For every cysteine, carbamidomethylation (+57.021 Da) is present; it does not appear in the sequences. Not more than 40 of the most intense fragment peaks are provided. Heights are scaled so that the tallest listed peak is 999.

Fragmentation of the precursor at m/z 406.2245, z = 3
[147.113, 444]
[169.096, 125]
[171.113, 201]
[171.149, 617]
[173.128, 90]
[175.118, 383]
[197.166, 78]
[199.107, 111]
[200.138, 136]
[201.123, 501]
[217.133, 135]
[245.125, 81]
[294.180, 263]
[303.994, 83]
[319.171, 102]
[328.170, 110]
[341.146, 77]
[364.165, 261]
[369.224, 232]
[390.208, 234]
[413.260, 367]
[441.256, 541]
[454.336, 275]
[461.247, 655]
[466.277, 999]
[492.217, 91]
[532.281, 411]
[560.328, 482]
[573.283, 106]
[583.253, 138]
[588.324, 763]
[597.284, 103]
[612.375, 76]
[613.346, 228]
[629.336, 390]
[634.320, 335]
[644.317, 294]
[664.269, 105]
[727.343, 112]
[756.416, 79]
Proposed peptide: RNGIFPAAAGSR
ID confidence: 99%
Lower-ranked matches: -
Precursor mass error: +3.6 ppm
Matched intensity: 43%
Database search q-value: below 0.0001
Protein's organism: Homo sapiens
Observed mass: 1215.652 Da
Peak identities: 175.12 (y1) | 245.13 (y2-NH3) | 319.17 (y3) | 328.17 (b3) | 390.21 (y4) | 413.26 (a4) | 441.26 (b4) | 461.25 (y5) | 532.28 (y6) | 560.33 (a5) | 588.32 (b5) | 629.34 (y7) | 756.42 (b7)

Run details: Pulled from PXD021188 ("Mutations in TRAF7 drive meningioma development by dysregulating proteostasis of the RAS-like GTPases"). Source species: Homo sapiens. Conditions of this sample: material: primary meningeal cells; extract: tryptic digest, total proteome. The protein sample was treated with trypsin for digestion. Which instrument? Q Exactive HF.